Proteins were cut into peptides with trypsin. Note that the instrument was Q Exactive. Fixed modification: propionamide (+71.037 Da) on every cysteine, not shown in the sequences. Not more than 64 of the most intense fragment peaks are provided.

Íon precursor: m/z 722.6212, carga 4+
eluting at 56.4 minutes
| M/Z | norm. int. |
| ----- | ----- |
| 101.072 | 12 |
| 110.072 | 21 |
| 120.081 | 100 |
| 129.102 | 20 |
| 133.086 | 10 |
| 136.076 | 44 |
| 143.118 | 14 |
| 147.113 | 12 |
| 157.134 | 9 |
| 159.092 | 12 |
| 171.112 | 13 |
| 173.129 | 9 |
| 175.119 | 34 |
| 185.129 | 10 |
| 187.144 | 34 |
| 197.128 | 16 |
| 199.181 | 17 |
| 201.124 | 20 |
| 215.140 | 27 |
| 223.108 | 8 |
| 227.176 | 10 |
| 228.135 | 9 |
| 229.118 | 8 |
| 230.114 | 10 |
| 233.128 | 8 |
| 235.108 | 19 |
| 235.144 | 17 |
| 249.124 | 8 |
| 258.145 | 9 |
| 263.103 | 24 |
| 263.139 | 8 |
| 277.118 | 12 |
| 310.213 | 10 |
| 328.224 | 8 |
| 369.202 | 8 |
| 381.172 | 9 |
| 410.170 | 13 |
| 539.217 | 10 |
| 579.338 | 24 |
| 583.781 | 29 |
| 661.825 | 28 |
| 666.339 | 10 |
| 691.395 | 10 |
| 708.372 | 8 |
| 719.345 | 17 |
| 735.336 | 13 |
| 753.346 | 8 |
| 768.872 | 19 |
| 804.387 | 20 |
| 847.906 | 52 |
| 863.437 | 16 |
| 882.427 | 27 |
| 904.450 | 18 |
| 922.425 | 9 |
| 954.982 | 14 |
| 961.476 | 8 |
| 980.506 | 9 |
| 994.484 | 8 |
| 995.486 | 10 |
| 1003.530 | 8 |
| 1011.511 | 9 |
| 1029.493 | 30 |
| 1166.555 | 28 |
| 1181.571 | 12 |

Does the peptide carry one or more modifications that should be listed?
None.

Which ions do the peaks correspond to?
110.072 is imm. H, 120.081 is imm. F, 143.118 is AV-CO internal, 171.112 is AV internal, 173.129 is IS-CO internal, 175.119 is y1, 187.144 is IT-CO internal, 197.128 is IT-H2O internal, 199.181 is LL-CO internal, 201.124 is IS internal, 215.140 is IT internal, 227.176 is LL internal, 235.108 is a2, 249.124 is FE-CO internal, 258.145 is SAV internal, 263.103 is b2, 277.118 is FE internal, 310.213 is ITL-H2O internal, 328.224 is ITL internal, 369.202 is y3, 410.170 is b3, 539.217 is b4, 579.338 is y5, 583.781 is y9++, 661.825 is y11++, 708.372 is y6, 719.345 is y12++, 735.336 is b6-H2O, 753.346 is b6, 768.872 is y13++, 804.387 is y14++, 847.906 is y15++, 882.427 is y7, 904.450 is y16++, 954.982 is y17++, 1003.530 is b18++, 1011.511 is y18++, 1029.493 is y8, 1166.555 is y9

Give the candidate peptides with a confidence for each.
FDFEITLLTISAVDGVHFCEPIGHR 0.99

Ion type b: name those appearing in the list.
b2, b3, b4, b6 and b18.

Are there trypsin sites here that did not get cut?
Zero missed sites.

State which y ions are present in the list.
y1, y3, y5, y6, y7, y8, y9, y11, y12, y13, y14, y15, y16, y17 and y18.